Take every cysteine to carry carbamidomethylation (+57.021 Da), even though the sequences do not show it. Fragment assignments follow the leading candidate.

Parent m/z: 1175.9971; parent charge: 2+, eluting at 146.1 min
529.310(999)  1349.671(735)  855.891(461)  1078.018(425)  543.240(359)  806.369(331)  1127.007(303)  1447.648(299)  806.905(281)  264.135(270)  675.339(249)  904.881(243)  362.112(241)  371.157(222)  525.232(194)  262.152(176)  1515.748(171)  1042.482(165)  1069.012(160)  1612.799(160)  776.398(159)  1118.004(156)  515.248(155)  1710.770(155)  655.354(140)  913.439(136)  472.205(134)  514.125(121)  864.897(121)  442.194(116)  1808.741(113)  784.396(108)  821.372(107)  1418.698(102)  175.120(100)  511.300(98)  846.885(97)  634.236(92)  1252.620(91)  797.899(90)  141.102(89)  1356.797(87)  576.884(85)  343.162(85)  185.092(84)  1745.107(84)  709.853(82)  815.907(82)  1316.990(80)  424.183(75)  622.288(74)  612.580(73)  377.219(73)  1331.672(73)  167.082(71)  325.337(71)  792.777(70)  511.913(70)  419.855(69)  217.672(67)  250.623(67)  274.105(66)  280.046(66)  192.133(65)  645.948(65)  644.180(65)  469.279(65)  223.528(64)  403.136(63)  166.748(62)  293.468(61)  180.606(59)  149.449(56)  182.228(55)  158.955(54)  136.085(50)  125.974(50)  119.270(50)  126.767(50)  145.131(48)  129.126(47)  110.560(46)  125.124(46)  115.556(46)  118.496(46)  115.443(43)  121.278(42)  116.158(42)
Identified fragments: 175.120 = y1; 262.152 = y2; 529.310 = y5; 1447.648 = y13; 1808.741 = y16; 904.881 = y16++; 442.194 = b5; 543.240 = b6; 511.300 = y5-H2O; 655.354 = y7-H3PO4; 784.396 = y8-H3PO4; 913.439 = y9-H3PO4; 1042.482 = y10-H3PO4; 1252.620 = y12-H3PO4; 1349.671 = y13-H3PO4; 675.339 = y13-H3PO4++; 1710.770 = y16-H3PO4; 855.891 = y16-H3PO4++; 424.183 = b5-H2O; 525.232 = b6-H2O; 622.288 = b7-H2O; 806.369 = b9-H3PO4; 141.102 = a2; 515.248 = a6; 1127.007 = p-H3PO4++; 167.082 = int. PS-H2O; 185.092 = int. PS; 274.105 = int. SGE; 362.112 = int. PPS(+79.97); 371.157 = int. PSGE; 472.205 = int. PSGET
Hits:
1. APSGETPPS(+79.97)PPLEEEGS(+79.97)PGLSR, 99%
Modified residues: phosphorylation on S9 and phosphorylation on S17
Cleavages seen: 6 of 21
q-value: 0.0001
Neutral mass: 2349.980 Da
Order not fixed by the main ion series: A1-E5, P7-S9, P10-S17, P18-L20

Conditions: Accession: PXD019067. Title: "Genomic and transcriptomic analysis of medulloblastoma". Sample: Mus musculus. Sample conditions: material: cerebellar neural progenitor cells (primary culture); extract: phosphopeptides. Proteolytic enzyme: trypsin. MS instrument: LTQ Orbitrap Elite.